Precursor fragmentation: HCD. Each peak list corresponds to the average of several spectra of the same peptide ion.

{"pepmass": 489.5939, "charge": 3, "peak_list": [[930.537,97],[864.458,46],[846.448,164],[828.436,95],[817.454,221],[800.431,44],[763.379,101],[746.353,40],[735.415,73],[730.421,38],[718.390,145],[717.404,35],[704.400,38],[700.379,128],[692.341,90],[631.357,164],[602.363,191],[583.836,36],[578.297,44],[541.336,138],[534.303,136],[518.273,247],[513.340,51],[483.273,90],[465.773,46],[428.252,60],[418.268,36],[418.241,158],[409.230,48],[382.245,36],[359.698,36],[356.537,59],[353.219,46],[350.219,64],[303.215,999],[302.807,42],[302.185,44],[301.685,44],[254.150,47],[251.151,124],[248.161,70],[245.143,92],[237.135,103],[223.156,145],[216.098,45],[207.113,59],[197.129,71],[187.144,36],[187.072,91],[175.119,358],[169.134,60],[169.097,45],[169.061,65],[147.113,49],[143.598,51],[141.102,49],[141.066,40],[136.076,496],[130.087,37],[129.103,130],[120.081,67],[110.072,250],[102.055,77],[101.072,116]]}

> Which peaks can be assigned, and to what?
147.113 = y1 | 248.161 = y2 | 418.268 = y4 | 578.297 = y5 | 692.341 = y6 | 763.379 = y7 | 428.252 = b4 | 541.336 = b5 | 704.400 = b6 | 129.103 = y1-H2O | 130.087 = y1-NH3 | 746.353 = y7-NH3 | 513.340 = a5 | 136.076 = imm(Y)

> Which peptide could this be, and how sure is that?
KIADIYANC(+57.02)GITK, confident

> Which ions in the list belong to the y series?
y1, y2, y4, y5, y6 and y7.

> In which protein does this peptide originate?
Phosphopentomutase (deoB, P0A6K6), residues 259 to 271.

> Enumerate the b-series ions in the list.
b4, b5 and b6.

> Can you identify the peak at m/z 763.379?
m/z 763.379: y7, the last 7 residues (ANCGITK), charge 1+.